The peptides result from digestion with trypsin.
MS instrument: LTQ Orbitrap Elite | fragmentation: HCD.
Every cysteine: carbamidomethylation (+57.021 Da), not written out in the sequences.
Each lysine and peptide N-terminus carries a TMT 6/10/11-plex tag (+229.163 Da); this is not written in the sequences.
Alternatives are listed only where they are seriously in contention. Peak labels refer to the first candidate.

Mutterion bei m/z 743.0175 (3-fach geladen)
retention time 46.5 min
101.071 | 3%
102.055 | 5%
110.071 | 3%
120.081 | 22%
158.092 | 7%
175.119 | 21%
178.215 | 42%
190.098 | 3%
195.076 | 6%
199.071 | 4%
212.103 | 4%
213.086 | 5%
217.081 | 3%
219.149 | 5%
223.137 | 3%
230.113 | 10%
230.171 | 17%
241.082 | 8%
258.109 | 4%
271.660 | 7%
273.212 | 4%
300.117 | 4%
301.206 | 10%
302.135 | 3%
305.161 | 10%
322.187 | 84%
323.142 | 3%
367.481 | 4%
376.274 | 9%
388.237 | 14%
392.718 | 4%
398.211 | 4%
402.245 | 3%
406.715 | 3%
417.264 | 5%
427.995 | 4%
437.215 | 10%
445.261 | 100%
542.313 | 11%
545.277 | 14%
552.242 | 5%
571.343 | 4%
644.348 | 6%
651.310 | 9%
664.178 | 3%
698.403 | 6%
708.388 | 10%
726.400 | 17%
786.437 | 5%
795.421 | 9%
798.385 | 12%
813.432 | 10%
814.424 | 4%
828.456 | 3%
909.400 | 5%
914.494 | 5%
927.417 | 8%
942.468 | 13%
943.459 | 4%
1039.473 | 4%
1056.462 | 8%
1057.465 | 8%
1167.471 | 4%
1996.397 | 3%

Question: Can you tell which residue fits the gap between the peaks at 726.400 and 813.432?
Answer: The spacing of 87.032 matches serine (S), whose residue mass is 87.032.

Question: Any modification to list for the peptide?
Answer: No, nothing to report.

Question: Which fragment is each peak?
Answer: y1 +R = 175.119; y2 +F = 322.187; y3 +D = 437.215; y4 +D = 552.242; y5 +V = 651.310; y6 +F = 798.385; y7 +E = 927.417; y8 +E = 1056.462; b1 +A = 301.206; b2 +S = 388.237; b3 +G = 445.261; b4 +P = 542.313; b6 +PS = 726.400; b7 +S = 813.432; b8 +E = 942.468; y1-NH3 = 158.092; y2-NH3 = 305.161; y7-H2O = 909.400; b6-H2O = 708.388; b7-H2O = 795.421; a1 = 273.212; a3 = 417.264; a6 = 698.403; int(SE-H2O) = 199.071; int(TQ-H2O) = 212.103; int(SE) = 217.081; int(TQ) = 230.113; int(QE) = 258.109; imm. Q = 101.071; imm. E = 102.055; imm. F = 120.081; intact tag = 230.171; y8 isotope = 1057.465

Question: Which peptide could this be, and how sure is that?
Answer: ASGPPSSETQEEFVDDFR - 99%

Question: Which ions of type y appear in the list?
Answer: y1, y2, y3, y4, y5, y6, y7 and y8.